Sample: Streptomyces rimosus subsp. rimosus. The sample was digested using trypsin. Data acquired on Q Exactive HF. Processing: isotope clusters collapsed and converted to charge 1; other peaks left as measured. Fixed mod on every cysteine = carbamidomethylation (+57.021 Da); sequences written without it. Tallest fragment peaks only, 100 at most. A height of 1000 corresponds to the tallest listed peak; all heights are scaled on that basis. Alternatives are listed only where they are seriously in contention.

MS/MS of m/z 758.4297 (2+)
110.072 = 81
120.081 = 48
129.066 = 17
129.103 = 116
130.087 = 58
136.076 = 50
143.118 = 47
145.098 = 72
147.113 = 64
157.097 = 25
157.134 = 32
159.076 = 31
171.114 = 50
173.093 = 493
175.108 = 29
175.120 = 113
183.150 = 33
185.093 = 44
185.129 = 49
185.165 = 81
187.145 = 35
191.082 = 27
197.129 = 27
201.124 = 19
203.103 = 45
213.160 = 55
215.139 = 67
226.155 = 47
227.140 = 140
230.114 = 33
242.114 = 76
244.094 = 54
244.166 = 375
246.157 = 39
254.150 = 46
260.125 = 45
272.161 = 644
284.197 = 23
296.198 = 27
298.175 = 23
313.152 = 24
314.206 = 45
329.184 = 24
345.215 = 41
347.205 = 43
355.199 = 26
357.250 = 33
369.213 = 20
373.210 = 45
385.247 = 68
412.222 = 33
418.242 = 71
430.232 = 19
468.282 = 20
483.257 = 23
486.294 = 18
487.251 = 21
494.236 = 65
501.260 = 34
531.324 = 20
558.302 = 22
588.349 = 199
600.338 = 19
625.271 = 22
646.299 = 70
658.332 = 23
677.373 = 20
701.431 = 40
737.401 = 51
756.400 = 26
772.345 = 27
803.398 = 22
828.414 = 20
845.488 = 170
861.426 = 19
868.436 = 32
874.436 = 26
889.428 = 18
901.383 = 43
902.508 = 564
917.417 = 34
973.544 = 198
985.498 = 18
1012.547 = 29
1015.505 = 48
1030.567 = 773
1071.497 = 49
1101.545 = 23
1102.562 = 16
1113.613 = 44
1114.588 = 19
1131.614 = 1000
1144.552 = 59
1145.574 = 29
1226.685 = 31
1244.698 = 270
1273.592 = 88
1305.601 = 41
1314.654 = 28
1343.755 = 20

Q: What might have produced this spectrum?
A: TAVITGAGSGIGLATAR (0.99)

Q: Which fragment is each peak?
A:
  175.120 y1
  246.157 y2
  347.205 y3
  418.242 y4
  531.324 y5
  588.349 y6
  701.431 y7
  845.488 y9
  902.508 y10
  973.544 y11
  1030.567 y12
  1131.614 y13
  1244.698 y14
  173.093 b2
  272.161 b3
  385.247 b4
  486.294 b5
  1012.547 y12-H2O
  1113.613 y13-H2O
  1114.588 y13-NH3
  1226.685 y14-H2O
  254.150 b3-H2O
  468.282 b5-H2O
  145.098 a2
  244.166 a3
  357.250 a4
  129.066 internal GA
  143.118 internal AV-CO
  157.134 internal LA-CO
  159.076 internal TG
  171.114 internal AV
  185.129 internal LA
  185.165 internal VI-CO
  187.145 internal IT-CO
  197.129 internal IT-H2O
  213.160 internal VI
  215.139 internal IT
  230.114 internal TGA
  284.197 internal AVI
  296.198 internal VIT-H2O
  314.206 internal VIT

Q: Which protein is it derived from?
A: Levodione reductase (lvr3, A0ABY3ZC78), residues 15 to 31.

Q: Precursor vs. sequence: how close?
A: Error in ppm: +2.1 (calculated m/z 758.4281).